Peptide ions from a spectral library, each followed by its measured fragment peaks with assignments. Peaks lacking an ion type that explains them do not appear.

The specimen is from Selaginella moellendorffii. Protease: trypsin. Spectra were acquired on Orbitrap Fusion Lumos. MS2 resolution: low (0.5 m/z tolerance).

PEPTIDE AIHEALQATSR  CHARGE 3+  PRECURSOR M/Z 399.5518
m/z 262.34, Int. 42 "y2"
m/z 281.86, Int. 113 "y5^2+"
m/z 304.42, Int. 129 "b3-H2O"
m/z 318.39, Int. 105 "b6^2+"
m/z 363.30, Int. 202 "y3"
m/z 364.44, Int. 70 "y3 iso1"
m/z 382.39, Int. 675 "b7^2+"
m/z 393.81, Int. 1000 "precursor-H2O^3+"
m/z 417.90, Int. 188 "b8^2+"
m/z 434.36, Int. 487 "y4"
m/z 435.36, Int. 119 "y4 iso1"
m/z 522.47, Int. 45 "b5"
m/z 562.52, Int. 72 "y5"
m/z 635.53, Int. 157 "b6"
m/z 636.60, Int. 49 "b6 iso1"
m/z 763.62, Int. 45 "b7"
Assignment confidence: high

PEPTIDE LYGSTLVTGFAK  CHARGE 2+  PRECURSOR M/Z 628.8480
m/z 249.14, Int. 144 "a2"
m/z 277.25, Int. 88 "b2"
m/z 334.33, Int. 53 "b3"
m/z 422.38, Int. 80 "y4"
m/z 523.38, Int. 145 "y5"
m/z 572.47, Int. 151 "y11^2+"
m/z 617.54, Int. 134 "b6-H2O"
m/z 618.41, Int. 55 "b6-H2O iso1"
m/z 620.17, Int. 478 "precursor-H2O^2+"
m/z 622.55, Int. 225 "y6"
m/z 716.63, Int. 63 "b7-H2O"
m/z 734.65, Int. 94 "b7"
m/z 735.63, Int. 151 "y7"
m/z 736.73, Int. 68 "y7 iso1"
m/z 817.64, Int. 41 "b8-H2O"
m/z 835.67, Int. 49 "b8"
m/z 836.76, Int. 141 "y8"
m/z 837.65, Int. 85 "y8 iso1"
m/z 923.74, Int. 76 "y9"
m/z 924.84, Int. 47 "y9 iso1"
m/z 980.76, Int. 1000 "y10"
m/z 981.73, Int. 447 "y10 iso1"
m/z 1039.76, Int. 53 "b10"
m/z 1143.89, Int. 76 "y11"
Assignment confidence: high

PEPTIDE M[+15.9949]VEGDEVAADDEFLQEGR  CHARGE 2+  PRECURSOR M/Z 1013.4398
m/z 602.51, Int. 166 "y5"
m/z 677.49, Int. 153 "b6"
m/z 748.43, Int. 155 "a7"
m/z 749.55, Int. 322 "y6"
m/z 750.52, Int. 160 "y6 iso1"
m/z 776.49, Int. 257 "b7"
m/z 847.56, Int. 180 "b8"
m/z 993.77, Int. 660 "y8"
m/z 994.60, Int. 144 "y8 iso1"
m/z 1108.80, Int. 546 "y9"
m/z 1109.75, Int. 406 "y9 iso1"
m/z 1179.68, Int. 778 "y10"
m/z 1180.75, Int. 629 "y10 iso1"
m/z 1250.85, Int. 1000 "y11"
m/z 1349.96, Int. 300 "y12"
m/z 1594.05, Int. 150 "y14"
m/z 1651.04, Int. 248 "y15"
Assignment confidence: high

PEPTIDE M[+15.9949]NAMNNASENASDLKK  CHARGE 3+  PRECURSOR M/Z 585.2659
m/z 262.14, Int. 46 "b2"
m/z 333.23, Int. 62 "b3"
m/z 496.42, Int. 141 "y9^2+"
m/z 561.21, Int. 60 "b5-NH3"
m/z 572.40, Int. 110 "y5-H2O"
m/z 646.13, Int. 452 "y12^2+"
m/z 711.64, Int. 1000 "y13^2+"
m/z 746.24, Int. 58 "b7-NH3"
m/z 747.17, Int. 941 "y14^2+"
m/z 775.64, Int. 94 "y7"
m/z 803.95, Int. 121 "y15^2+"
m/z 804.66, Int. 146 "b15^2+"
m/z 904.65, Int. 66 "y8"
Assignment confidence: high